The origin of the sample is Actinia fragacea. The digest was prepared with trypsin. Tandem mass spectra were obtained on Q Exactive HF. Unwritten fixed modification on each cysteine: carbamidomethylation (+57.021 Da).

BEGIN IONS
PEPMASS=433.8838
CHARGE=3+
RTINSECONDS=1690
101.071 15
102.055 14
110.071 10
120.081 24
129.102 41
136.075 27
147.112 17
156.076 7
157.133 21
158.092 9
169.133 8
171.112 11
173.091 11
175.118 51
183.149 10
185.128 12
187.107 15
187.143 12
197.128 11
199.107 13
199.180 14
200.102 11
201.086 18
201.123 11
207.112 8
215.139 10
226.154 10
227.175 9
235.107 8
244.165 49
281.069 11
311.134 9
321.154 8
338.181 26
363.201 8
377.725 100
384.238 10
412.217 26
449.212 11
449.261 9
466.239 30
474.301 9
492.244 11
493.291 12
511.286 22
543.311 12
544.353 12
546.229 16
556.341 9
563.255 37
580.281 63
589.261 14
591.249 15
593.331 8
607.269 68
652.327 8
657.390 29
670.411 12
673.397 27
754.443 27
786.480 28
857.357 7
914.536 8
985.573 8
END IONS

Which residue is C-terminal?
Residue: arginine (R).

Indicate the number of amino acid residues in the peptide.
10 residues.

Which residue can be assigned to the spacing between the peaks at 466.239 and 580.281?
It works out to 114.042, which fits asparagine (N) (residue mass 114.043).

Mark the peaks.
imm Q at 101.071, imm E at 102.055, imm F at 120.081, imm Y at 136.075, y1-NH3 at 158.092, y1 at 175.118, b2-NH3 at 199.107, y2-NH3 at 321.154, y2 at 338.181, b3 at 363.201, y3-NH3 at 449.212, y3 at 466.239, b4 at 492.244, y4 at 580.281, b5-H2O at 589.261, b5 at 607.269

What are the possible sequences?
KSFEDINQYR
Assignment confidence: high, 99%
Not ruled out: -